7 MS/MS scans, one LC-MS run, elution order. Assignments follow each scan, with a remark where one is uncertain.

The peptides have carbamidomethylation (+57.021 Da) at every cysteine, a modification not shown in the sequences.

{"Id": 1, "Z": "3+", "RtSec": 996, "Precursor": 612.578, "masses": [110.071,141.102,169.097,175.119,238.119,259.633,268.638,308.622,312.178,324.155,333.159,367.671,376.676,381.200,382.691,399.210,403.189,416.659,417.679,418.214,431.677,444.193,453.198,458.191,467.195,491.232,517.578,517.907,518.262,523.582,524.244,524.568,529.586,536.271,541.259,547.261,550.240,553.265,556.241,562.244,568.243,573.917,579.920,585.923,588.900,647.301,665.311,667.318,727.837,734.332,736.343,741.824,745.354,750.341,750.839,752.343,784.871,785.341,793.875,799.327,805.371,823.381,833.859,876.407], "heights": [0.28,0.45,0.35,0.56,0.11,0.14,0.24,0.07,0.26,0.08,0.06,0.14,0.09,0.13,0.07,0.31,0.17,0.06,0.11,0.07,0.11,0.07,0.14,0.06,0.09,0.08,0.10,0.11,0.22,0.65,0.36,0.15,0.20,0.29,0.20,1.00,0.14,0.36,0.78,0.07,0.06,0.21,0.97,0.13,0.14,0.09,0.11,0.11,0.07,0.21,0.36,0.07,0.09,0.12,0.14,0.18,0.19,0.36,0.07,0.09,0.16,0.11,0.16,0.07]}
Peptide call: APSERS[+79.9663]GPAAS[+79.9663]EHSHR
Confidence: 60%
Competing matches: APS[+79.9663]ERSGPAAS[+79.9663]EHSHR (prob. 35%)
Protein: Segment polarity protein dishevelled homolog DVL-3 (DVL3, Q92997)
Residues: 620-635
Peak labels (best match): 110.071 [imm(H)]; 141.102 [a2]; 169.097 [b2]; 175.119 [y1]; 238.119 [b3-H2O]; 259.633 [y4-H2O²⁺]; 268.638 [y4²⁺]; 312.178 [y2]; 324.155 [y5-H2O²⁺]; 333.159 [y5²⁺]; 367.671 [y6-H3PO4²⁺]; 381.200 [y3-H2O]; 382.691 [b8-H3PO4²⁺]; 399.210 [y3]; 403.189 [y7-H3PO4²⁺]; 416.659 [y6²⁺]; 431.677 [b8²⁺]; 458.191 [b9-H2O²⁺]; 467.195 [b9²⁺]; 518.262 [y4-H2O]; 524.244 [b5-NH3]; 536.271 [y4]; 579.920 [precursor-H3PO4³⁺]; 588.900 [y15³⁺]; 647.301 [y5-H2O]; 665.311 [y5]; 667.318 [b7-H3PO4]; 734.332 [y6-H3PO4]; 805.371 [y7-H3PO4]; 833.859 [y15-H3PO4²⁺]; 876.407 [y8-H3PO4]

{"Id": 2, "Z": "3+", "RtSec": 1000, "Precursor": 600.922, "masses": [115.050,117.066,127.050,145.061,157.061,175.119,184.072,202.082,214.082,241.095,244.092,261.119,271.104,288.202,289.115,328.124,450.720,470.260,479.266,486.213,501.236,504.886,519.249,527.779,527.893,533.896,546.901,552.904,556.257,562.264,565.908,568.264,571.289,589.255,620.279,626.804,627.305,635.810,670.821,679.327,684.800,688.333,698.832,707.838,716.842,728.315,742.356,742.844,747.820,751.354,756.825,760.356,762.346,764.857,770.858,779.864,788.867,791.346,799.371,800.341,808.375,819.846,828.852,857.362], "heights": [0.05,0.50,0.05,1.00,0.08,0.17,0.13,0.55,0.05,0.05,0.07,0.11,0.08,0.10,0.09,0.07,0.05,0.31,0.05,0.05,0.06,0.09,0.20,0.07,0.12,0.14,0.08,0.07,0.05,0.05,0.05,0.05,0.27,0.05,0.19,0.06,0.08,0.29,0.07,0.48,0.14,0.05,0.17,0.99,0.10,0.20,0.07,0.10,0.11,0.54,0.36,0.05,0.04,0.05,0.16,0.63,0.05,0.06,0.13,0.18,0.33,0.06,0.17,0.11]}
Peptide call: SGGSGSESDHTTRSS[+79.9663]LR
Confidence: 30%
Competing matches: SGGSGSESDHTTRS[+79.9663]SLR (prob. 25%); SGGSGSESDHT[+79.9663]TRSSLR (prob. 20%); SGGSGSESDHTT[+79.9663]RSSLR (prob. 20%)
Protein: Segment polarity protein dishevelled homolog DVL-3 (DVL3, Q92997)
Residues: 598-614
Peak labels (best match): 115.050 [int. GG]; 117.066 [a2]; 127.050 [b2-H2O]; 145.061 [b2]; 175.119 [y1]; 184.072 [b3-H2O]; 202.082 [b3]; 261.119 [a4]; 271.104 [b4-H2O]; 288.202 [y2]; 289.115 [b4]; 328.124 [b5-H2O]; 450.720 [y7²⁺]; 470.260 [y8-H3PO4²⁺]; 519.249 [y8²⁺]; 533.896 [y14³⁺]; 552.904 [y15³⁺]; 568.264 [precursor-H3PO4³⁺]; 571.289 [y10-H3PO4²⁺]; 620.279 [y10²⁺]; 635.810 [y11-H3PO4²⁺]; 679.327 [y12-H3PO4²⁺]; 684.800 [y11²⁺]; 707.838 [y13-H3PO4²⁺]; 728.315 [y12²⁺]; 747.820 [y13-H2O²⁺]; 751.354 [y14-H3PO4²⁺]; 756.825 [y13²⁺]; 779.864 [y15-H3PO4²⁺]; 800.341 [y14²⁺]; 808.375 [y16-H3PO4²⁺]; 819.846 [y15-H2O²⁺]; 828.852 [y15²⁺]; 857.362 [y16²⁺]

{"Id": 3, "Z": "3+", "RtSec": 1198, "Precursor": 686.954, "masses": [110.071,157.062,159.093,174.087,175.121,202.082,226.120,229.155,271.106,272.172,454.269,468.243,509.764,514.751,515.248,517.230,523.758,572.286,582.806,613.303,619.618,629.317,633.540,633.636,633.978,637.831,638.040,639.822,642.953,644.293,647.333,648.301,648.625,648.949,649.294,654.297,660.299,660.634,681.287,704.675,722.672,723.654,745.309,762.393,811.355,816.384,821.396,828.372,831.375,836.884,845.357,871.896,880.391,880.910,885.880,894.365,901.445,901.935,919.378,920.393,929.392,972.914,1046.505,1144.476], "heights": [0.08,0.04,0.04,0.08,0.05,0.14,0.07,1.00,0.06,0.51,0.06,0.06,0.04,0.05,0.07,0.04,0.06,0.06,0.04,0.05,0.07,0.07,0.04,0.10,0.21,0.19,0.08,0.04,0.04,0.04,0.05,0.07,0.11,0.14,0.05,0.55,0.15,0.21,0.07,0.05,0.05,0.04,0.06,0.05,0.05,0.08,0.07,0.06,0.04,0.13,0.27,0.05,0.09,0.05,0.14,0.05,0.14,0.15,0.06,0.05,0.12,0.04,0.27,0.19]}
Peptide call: NSSPEDRYEEQERS[+79.9663]PR
Confidence: 90%
Monoisotopic mass: 2057.8440 Da
Protein: Pre-mRNA-splicing factor CWC22 homolog (CWC22, Q9HCG8)
Residues: 26-41
Stretches of unproven order: P4-S14
Peak labels: 174.087 [a2]; 175.121 [y1]; 202.082 [b2]; 271.106 [b3-H2O]; 272.172 [y2]; 654.297 [precursor-H3PO4³⁺]; 681.287 [precursor-NH3³⁺]; 836.884 [y13-H3PO4²⁺]; 845.357 [b14-H3PO4²⁺]; 885.880 [y13²⁺]; 920.393 [y14-H2O²⁺]; 929.392 [y14²⁺]; 972.914 [y15²⁺]

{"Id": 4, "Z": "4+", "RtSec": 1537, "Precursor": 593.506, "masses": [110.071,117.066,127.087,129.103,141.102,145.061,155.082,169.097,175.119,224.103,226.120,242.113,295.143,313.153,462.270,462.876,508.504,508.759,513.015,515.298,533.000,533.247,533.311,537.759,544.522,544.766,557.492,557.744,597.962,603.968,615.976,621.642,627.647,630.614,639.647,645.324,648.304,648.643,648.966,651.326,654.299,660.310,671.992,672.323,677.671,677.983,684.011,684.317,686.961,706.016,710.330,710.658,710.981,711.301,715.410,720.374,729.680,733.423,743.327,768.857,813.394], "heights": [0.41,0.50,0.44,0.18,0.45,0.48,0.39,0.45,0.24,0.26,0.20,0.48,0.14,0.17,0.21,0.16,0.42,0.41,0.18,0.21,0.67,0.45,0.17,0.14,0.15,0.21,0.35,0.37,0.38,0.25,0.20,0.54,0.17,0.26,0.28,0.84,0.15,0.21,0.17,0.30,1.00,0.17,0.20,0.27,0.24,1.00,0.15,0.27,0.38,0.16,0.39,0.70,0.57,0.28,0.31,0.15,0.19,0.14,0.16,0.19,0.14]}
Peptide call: SGPAASEHS[+79.9663]HRSHHS[+79.9663]LASSLR
Confidence: 30%
Competing matches: SGPAASEHSHRS[+79.9663]HHS[+79.9663]LASSLR (prob. 30%); SGPAAS[+79.9663]EHSHRSHHS[+79.9663]LASSLR (prob. 10%); SGPAASEHS[+79.9663]HRS[+79.9663]HHSLASSLR (prob. 10%)
Peak labels (best match): 110.071 [imm(H)]; 117.066 [a2]; 145.061 [b2]; 175.119 [y1]; 224.103 [b3-H2O]; 226.120 [int. GPA]; 242.113 [b3]; 295.143 [b4-H2O]; 313.153 [b4]; 462.270 [y4]; 515.298 [y5-H2O]; 533.311 [y5]; 686.961 [y17³⁺]; 711.301 [b13²⁺]; 715.410 [y7-H3PO4]; 768.857 [y13-H3PO4²⁺]; 813.394 [y7]

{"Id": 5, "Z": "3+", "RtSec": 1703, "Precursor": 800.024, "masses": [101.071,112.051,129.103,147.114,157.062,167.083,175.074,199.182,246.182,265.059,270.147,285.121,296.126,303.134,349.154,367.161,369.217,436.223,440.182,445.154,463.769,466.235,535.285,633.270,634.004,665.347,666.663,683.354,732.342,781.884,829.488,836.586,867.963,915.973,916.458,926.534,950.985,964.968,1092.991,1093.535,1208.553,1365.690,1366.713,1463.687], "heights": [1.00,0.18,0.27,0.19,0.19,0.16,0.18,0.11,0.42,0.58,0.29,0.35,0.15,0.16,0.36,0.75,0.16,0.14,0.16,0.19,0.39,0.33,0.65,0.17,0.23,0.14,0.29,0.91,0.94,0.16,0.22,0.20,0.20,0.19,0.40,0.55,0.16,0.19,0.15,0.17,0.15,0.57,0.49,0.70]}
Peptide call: SSQPS[+79.9663]PTAVPASDS[+79.9663]PPTKQEVK
Confidence: 85%
Monoisotopic mass: 2397.0502 Da
Protein: MAP7 domain-containing protein 1 (MAP7D1, Q3KQU3)
Residues: 112-133
Stretches of unproven order: P4-S5, P6-A8, P10-S12, P16-E20
Peak labels: 101.071 [imm(Q)]; 129.103 [y1-H2O]; 147.114 [y1]; 157.062 [b2-H2O]; 175.074 [b2]; 246.182 [y2]; 265.059 [int. PS[+79.9663]]; 270.147 [int. PTA]; 285.121 [b3-H2O]; 303.134 [b3]; 369.217 [int. PTAV]; 463.769 [y8²⁺]; 633.270 [int. PS[+79.9663]PTAV]; 683.354 [y13-H3PO4²⁺]; 732.342 [y13²⁺]; 781.884 [y14²⁺]; 829.488 [y7]; 916.458 [y17²⁺]; 926.534 [y8]; 1093.535 [y9]; 1208.553 [y10]; 1365.690 [y13-H3PO4]; 1463.687 [y13]

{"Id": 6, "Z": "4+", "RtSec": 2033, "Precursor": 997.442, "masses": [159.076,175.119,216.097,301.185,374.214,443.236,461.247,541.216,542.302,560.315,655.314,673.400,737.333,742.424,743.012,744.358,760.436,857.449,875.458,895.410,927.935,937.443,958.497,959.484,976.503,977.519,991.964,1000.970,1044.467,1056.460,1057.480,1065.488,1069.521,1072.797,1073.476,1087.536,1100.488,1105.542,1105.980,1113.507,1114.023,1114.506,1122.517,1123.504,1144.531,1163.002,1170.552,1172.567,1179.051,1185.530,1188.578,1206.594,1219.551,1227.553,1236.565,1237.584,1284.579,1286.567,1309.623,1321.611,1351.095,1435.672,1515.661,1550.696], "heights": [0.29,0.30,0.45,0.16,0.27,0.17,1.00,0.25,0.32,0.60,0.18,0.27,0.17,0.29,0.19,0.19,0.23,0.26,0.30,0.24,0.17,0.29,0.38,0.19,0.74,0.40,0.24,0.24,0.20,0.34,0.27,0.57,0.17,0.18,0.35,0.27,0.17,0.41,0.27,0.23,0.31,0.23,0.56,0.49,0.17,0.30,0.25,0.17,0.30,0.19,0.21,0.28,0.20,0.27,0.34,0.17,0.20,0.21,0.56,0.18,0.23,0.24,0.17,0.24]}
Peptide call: TGGIGDSRPPSFHPHAGGGS[+79.9663]QENLDNDTETDSLVSAQR
Confidence: 60%
Competing matches: TGGIGDSRPPSFHPHAGGGSQENLDNDTET[+79.9663]DSLVSAQR (prob. 20%); TGGIGDSRPPSFHPHAGGGSQENLDNDTETDS[+79.9663]LVSAQR (prob. 15%)
Protein: Segment polarity protein dishevelled homolog DVL-3 (DVL3, Q92997)
Residues: 106-143
Peak labels (best match): 159.076 [b2]; 175.119 [y1]; 216.097 [b3]; 374.214 [y3]; 443.236 [y4-H2O]; 461.247 [y4]; 542.302 [y5-H2O]; 560.315 [y5]; 655.314 [b13²⁺]; 673.400 [y6]; 742.424 [y7-H2O]; 744.358 [b8]; 760.436 [y7]; 857.449 [y8-H2O]; 875.458 [y8]; 927.935 [b20-H3PO4²⁺]; 958.497 [y9-H2O]; 959.484 [y9-NH3]; 976.503 [y9]; 991.964 [b21-H3PO4²⁺]; 1087.536 [y10-H2O]; 1105.542 [y10]; 1113.507 [b23-H3PO4²⁺]; 1172.567 [b12]; 1188.578 [y11-H2O]; 1206.594 [y11]; 1227.553 [b25-H3PO4²⁺]; 1284.579 [b26-H3PO4²⁺]; 1309.623 [b13]; 1321.611 [y12]; 1435.672 [y13]; 1550.696 [y14]

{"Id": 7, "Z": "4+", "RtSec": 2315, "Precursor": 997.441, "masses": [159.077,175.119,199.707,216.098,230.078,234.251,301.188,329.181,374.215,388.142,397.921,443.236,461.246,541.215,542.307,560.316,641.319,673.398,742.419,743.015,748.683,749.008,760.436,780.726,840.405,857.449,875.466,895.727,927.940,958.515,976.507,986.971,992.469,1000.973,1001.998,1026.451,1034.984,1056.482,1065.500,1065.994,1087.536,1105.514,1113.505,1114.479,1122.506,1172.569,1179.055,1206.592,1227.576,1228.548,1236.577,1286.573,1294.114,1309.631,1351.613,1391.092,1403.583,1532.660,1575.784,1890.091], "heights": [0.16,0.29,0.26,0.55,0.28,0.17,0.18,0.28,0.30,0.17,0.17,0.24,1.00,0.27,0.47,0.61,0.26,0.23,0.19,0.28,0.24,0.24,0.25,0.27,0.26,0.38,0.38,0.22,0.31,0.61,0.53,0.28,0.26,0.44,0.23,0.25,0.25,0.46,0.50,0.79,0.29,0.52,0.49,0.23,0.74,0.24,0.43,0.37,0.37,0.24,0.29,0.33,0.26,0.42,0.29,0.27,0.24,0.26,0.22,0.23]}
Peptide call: TGGIGDSRPPSFHPHAGGGSQENLDNDTETDS[+79.9663]LVSAQR
Confidence: 50%
Competing matches: TGGIGDSRPPSFHPHAGGGSQENLDNDT[+79.9663]ETDSLVSAQR (prob. 30%); TGGIGDSRPPSFHPHAGGGSQENLDNDTETDSLVS[+79.9663]AQR (prob. 5%); TGGIGDSRPPSFHPHAGGGS[+79.9663]QENLDNDTETDSLVSAQR (prob. 5%)
Protein: Segment polarity protein dishevelled homolog DVL-3 (DVL3, Q92997)
Residues: 106-143
Peak labels (best match): 159.077 [b2]; 175.119 [y1]; 216.098 [b3]; 230.078 [int. DN]; 301.188 [a4]; 329.181 [b4]; 374.215 [y3]; 443.236 [y4-H2O]; 461.246 [y4]; 542.307 [y5-H2O]; 560.316 [y5]; 673.398 [y6]; 742.419 [y7-H3PO4]; 748.683 [b23³⁺]; 840.405 [y7]; 857.449 [y8-H3PO4]; 927.940 [b20-H2O²⁺]; 992.469 [b21-NH3²⁺]; 1000.973 [b21²⁺]; 1056.482 [y9]; 1065.500 [b22²⁺]; 1065.994 [b22²⁺+i]; 1087.536 [y10-H3PO4]; 1113.505 [b23-H2O²⁺]; 1122.506 [b23²⁺]; 1172.569 [b12]; 1179.055 [b24²⁺]; 1227.576 [b25-H2O²⁺]; 1236.577 [b25²⁺]; 1286.573 [y11]; 1309.631 [b13]; 1532.660 [y14-H3PO4]

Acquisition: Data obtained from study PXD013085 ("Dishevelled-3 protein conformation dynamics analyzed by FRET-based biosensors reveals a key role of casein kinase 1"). The biological material was derived from Homo sapiens. The sample: strain: HEK293; material: immunoprecipitated FLAG-DVL3 gel band from cells; genotype: FLAG-DVL3 overexpression; extract: TiO2 phosphopeptide enrichment; method: nanoLC-MS/MS DDA HCD, 65 min gradient. For digestion, trypsin was used. Acquired with HCD fragmentation.